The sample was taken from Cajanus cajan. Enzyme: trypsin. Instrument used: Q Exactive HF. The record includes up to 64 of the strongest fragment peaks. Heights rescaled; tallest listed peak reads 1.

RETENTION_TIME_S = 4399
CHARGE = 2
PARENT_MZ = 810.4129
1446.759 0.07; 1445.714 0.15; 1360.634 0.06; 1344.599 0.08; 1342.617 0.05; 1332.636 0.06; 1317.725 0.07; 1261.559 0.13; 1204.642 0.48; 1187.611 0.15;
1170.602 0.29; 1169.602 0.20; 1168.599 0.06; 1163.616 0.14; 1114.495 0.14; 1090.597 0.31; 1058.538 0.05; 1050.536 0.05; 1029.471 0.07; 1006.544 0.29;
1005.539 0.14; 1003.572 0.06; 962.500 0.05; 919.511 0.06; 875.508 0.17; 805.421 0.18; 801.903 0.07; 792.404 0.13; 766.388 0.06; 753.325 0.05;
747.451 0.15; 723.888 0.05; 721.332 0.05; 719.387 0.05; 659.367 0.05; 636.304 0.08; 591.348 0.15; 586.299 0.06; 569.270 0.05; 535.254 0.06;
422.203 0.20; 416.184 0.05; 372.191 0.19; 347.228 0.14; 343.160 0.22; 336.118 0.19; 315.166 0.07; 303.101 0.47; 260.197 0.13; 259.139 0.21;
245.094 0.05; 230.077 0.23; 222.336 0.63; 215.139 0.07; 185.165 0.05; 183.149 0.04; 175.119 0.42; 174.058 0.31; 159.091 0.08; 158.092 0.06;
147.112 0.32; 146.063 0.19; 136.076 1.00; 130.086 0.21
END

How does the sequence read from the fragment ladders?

Converting the precursor at m/z 810.4129 (2+) to neutral mass gives 1618.811 Da.

y ions, from the C-terminus, starting at water plus a proton (19.018):
y1 147.112: +128.094 = K
y2 260.197: +113.085 = L/I
y3 347.228: +87.031 = S
y5 591.348: +244.120 = a gap that may be F + P, or L/I + M (this step gives no order)
y6 747.451: +156.103 = R
y7 875.508: +128.057 = Q
y8 1003.572: +128.064 = Q
y9 1090.597: +87.025 = S
y10 1204.642: +114.045 = N
y11 1317.725: +113.083 = L/I
y12 1446.759: +129.034 = E
Between the last y ion and the whole peptide (MH+): 173.06 = M with the terminal +42.01

Here is the b series, read from the N-terminus and starting from a proton (1.007):
b1 174.058: +173.051 = M with the terminal +42.01
b2 303.101: +129.043 = E
b3 416.184: +113.083 = L/I
b? 1029.471: +613.287 = a stretch that the mass alone does not identify
b? 1360.634: +331.163 = a stretch that the mass alone does not identify
Interval from the last b ion to the full peptide (MH+ less H2O): 241.17 = a gap that may be K + L/I (this step gives no order)

Sequence with mass gaps: [+42.0106]-MELNSQQR[gap 244.120]SLK. I and L are not distinguished.

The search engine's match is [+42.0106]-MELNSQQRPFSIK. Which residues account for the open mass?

The gap of 244.120 is PF, calculated 244.121.
Calculated mass 1618.814 Da; observed 1618.811 Da.

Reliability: firm, 99%
Annotation: 147.112 y(1), 260.197 y(2), 347.228 y(3), 591.348 y(5), 747.451 y(6), 875.508 y(7), 1003.572 y(8), 1090.597 y(9), 1204.642 y(10), 1317.725 y(11), 659.367 y(11)++, 1446.759 y(12), 723.888 y(12)++, 174.058 b(1), 303.101 b(2), 416.184 b(3), 1029.471 b(8), 1360.634 b(11), 130.086 y(1)-NH3, 1187.611 y(10)-NH3, 1342.617 b(11)-H2O, 146.063 a(1), 1332.636 a(11), 801.903 prec-NH3++, 315.166 int. LNS